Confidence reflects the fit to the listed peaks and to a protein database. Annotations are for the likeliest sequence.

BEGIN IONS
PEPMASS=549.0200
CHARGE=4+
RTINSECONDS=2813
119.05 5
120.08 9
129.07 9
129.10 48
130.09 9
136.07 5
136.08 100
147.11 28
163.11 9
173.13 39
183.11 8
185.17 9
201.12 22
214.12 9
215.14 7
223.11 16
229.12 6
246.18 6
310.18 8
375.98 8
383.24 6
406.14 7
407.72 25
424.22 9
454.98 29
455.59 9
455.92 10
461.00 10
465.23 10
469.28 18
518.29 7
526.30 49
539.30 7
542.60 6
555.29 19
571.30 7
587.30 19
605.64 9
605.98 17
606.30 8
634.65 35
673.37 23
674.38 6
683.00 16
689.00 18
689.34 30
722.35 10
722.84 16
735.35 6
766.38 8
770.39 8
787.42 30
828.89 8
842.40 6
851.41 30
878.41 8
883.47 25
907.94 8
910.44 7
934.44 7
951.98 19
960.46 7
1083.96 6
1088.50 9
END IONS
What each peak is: 129.07 -> b(2), 129.10 -> y(1)-H2O, 130.09 -> y(1)-NH3, 136.08 -> immonium Y, 147.11 -> y(1), 246.18 -> y(2), 383.24 -> y(3), 407.72 -> y(7)^2+, 465.23 -> y(8)^2+, 555.29 -> y(5), 605.64 -> y(15)^3+, 605.98 -> y(15)^3+ M+1, 634.65 -> y(16)^3+, 689.00 -> y(17)^3+, 689.34 -> y(17)^3+ M+1, 842.40 -> y(14)-H2O^2+, 851.41 -> y(14)^2+, 907.94 -> y(15)^2+
Candidate: GAYSLSIRDWDDMKGDHVK
Reliability: 99%
PTMs: none
Molecular formula: C95H145N27O31S
Precursor error: +8.6 ppm
Share of listed intensity explained: 42%
Source protein: Tyrosine-protein kinase Fyn (FYN, P06241)
Protein's organism: Homo sapiens
Measured neutral mass: 2192.051 Da
Order not shown by the fragments: G1-A2, S6-D11, M13-K14, G15-D16

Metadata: The biological material was derived from Homo sapiens. Proteolysis was carried out with trypsin. Fragmentation type: HCD.